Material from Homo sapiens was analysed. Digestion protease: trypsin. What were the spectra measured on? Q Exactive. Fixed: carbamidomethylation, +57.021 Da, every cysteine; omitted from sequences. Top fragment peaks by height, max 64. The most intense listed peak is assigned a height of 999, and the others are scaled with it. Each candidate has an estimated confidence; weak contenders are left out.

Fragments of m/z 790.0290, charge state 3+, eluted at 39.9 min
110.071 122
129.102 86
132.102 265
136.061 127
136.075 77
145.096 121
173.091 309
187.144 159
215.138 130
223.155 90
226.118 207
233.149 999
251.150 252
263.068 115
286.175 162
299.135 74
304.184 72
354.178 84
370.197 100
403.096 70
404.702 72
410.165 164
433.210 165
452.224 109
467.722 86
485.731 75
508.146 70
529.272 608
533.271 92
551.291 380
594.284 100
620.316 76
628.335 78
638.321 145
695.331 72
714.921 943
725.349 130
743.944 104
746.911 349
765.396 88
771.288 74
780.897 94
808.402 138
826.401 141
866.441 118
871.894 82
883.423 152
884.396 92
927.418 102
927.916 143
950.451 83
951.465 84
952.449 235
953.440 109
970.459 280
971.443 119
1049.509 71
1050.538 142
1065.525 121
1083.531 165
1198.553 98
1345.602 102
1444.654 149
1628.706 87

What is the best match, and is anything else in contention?
HLSNVSSTGSIDM(ox)VDS(ph)PQLATL (prob. 99%)

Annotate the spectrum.
110.071 → imm. H
132.102 → y1
145.096 → internal-AT-CO
173.091 → internal-AT
215.138 → y2-H2O
223.155 → a2
226.118 → internal-PQ
233.149 → y2
251.150 → b2
263.068 → internal-DM(ox)
286.175 → y3-H2O
304.184 → y3
354.178 → b7-H2O++
404.702 → b8-H2O++
433.210 → b9-H2O++
452.224 → b4
485.731 → b10++
508.146 → internal-DS(ph)PQ
533.271 → b11-H2O++
551.291 → b5
620.316 → b6-H2O
638.321 → b6
725.349 → b7
808.402 → b8-H2O
826.401 → b8
883.423 → b9
927.418 → b18-H3PO4++
927.916 → b18-H3PO4++ M+1
952.449 → b10-H2O
953.440 → b10-NH3
970.459 → b10
1065.525 → b11-H2O
1083.531 → b11
1198.553 → b12
1345.602 → b13
1444.654 → b14
1628.706 → b16-H3PO4

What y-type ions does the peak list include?
y1, y2 and y3.

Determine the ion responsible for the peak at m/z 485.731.
Peak m/z 485.731 -> b10++: the first 10 residues (HLSNVSSTGS), charge 2+.